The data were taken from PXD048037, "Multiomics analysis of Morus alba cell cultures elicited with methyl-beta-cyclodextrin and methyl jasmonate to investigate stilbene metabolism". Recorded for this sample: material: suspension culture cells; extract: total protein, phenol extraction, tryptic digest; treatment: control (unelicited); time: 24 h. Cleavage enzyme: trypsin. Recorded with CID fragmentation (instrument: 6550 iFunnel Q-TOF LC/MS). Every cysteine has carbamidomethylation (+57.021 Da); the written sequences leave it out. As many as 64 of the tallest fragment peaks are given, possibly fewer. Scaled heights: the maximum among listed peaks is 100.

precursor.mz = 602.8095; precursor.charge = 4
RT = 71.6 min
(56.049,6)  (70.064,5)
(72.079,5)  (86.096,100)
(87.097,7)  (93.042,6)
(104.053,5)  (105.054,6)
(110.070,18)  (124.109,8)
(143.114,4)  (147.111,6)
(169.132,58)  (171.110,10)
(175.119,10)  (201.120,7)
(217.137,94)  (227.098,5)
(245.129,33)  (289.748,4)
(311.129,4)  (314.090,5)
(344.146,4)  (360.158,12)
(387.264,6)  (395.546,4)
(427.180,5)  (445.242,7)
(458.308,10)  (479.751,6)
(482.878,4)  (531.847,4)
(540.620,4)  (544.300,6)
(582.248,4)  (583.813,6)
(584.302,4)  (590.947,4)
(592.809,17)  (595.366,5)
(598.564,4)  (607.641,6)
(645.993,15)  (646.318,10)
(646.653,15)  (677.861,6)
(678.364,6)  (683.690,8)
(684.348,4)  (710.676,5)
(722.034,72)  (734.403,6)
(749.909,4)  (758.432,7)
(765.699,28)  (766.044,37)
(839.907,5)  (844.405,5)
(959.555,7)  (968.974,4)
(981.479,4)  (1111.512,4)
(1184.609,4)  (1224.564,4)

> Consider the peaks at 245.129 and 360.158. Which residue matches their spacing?
The interval measures 115.029 and matches aspartate (D), residue mass 115.027.

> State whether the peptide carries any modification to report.
No, none.

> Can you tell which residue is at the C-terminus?
It is arginine (R).

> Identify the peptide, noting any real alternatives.
LMDIDSEHLGIPEAEYHAIVR, fairly confident

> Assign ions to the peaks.
- y1, 175.119
- y3, 387.264
- y4, 458.308
- y5, 595.366
- y6, 758.432
- y8²⁺, 479.751
- y10, 1184.609
- y10²⁺, 592.809
- y10³⁺, 395.546
- y12²⁺, 677.861
- y13²⁺, 734.403
- y16³⁺, 607.641
- y17³⁺, 645.993
- y18³⁺, 683.690
- y19³⁺, 722.034
- y20³⁺, 765.699
- b2, 245.129
- b3, 360.158
- b10, 1111.512
- y10-NH3²⁺, 584.302
- a2, 217.137
- int(DID), 344.146
- int(PEAE), 427.180
- P immonium, 70.064
- V immonium, 72.079
- L/I immonium, 86.096
- M immonium, 104.053
- H immonium, 110.070
- L/I immonium+i, 87.097
- y12²⁺+i, 678.364

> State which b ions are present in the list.
b2, b3 and b10.